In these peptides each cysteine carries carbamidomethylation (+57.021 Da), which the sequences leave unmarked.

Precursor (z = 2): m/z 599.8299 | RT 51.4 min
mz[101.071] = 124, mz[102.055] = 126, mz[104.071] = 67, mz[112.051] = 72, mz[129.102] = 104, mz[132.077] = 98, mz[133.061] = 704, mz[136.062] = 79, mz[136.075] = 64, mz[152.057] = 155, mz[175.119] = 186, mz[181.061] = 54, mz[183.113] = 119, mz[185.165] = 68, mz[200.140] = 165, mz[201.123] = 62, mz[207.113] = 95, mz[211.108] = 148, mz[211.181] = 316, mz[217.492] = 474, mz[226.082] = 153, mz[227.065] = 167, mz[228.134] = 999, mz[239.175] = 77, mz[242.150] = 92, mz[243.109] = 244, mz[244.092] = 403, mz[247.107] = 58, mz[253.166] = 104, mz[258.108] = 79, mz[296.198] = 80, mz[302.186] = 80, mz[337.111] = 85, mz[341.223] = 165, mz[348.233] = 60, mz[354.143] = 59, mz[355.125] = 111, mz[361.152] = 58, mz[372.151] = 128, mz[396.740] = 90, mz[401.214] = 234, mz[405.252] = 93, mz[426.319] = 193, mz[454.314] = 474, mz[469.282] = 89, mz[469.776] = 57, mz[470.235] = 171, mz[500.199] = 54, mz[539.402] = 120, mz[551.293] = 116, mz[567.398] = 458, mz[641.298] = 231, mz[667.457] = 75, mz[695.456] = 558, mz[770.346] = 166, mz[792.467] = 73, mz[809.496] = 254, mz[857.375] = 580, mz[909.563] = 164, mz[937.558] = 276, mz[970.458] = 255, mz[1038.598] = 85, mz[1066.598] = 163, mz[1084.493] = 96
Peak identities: 133.061 y(1) +N, 454.314 b(4), 567.398 b(5) +L, 695.456 b(6) +Q, 348.233 b(6)²⁺, 809.496 b(7) +N, 405.252 b(7)²⁺, 937.558 b(8) +Q, 469.282 b(8)²⁺, 1066.598 b(9) +E, 244.092 y(2)-H2O, 372.151 y(3)-H2O, 253.166 b(2)-NH3, 792.467 b(7)-NH3, 396.740 b(7)-NH3²⁺, 426.319 a(4), 539.402 a(5), 667.457 a(6), 909.563 a(8), 101.071 Q immonium, 102.055 E immonium
Top hit: LRAILQNQEN
Chance of being right: 99%
Modified residues: none | Formula: C50H87N17O17 | Calculated mass: 1197.6466 Da | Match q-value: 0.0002 | Neutral mass: 1197.645 Da | Residues the ladder does not order: L1-I4

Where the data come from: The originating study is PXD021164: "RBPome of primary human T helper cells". The sample material stems from Homo sapiens. Experimental condition: material: induced regulatory CD4+ T cells; treatment: UV crosslinking; extract: oligo-dT RNA interactome capture eluate, RNase treated. Digested with trypsin. These are HCD spectra acquired on Q Exactive HF.